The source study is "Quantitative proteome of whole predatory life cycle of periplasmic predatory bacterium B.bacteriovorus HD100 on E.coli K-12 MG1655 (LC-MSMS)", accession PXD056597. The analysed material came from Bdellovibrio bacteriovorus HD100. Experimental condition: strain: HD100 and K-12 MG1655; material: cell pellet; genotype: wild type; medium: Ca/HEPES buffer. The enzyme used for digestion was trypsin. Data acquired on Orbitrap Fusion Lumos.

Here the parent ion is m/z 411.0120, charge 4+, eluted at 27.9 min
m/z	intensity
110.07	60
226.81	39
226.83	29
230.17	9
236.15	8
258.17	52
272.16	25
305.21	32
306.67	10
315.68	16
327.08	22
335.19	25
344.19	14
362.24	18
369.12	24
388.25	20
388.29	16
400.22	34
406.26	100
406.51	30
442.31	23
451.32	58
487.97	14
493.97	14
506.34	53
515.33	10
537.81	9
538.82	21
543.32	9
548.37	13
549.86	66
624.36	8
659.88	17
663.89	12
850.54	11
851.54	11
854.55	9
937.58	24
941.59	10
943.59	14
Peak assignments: y1 = 451.32, y2^2+ = 442.31, y4^2+ = 506.34, y5^2+ = 549.86, b1 = 406.26, b2 = 543.32, b2^2+ = 272.16, b3^2+ = 315.68, b4^2+ = 344.19, b3-H2O^2+ = 306.67, b4-H2O^2+ = 335.19, a2 = 515.33, precursor-H2O^4+ = 406.51, H immonium = 110.07, whole tag = 305.21
Ranked matches:
* (+304.21)-THSGAK(+304.21)K(+304.21) 0.99
Molecular formula: C54[13C]21H128N14[15N]6O19; Precursor mass error: -0.1 ppm; Bonds covered: 6 of 6; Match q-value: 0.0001; From protein: Large ribosomal subunit protein bL35 (rpmI, Q6MMK4); Protein positions: 5-11; Precursor neutral mass: 1640.019 Da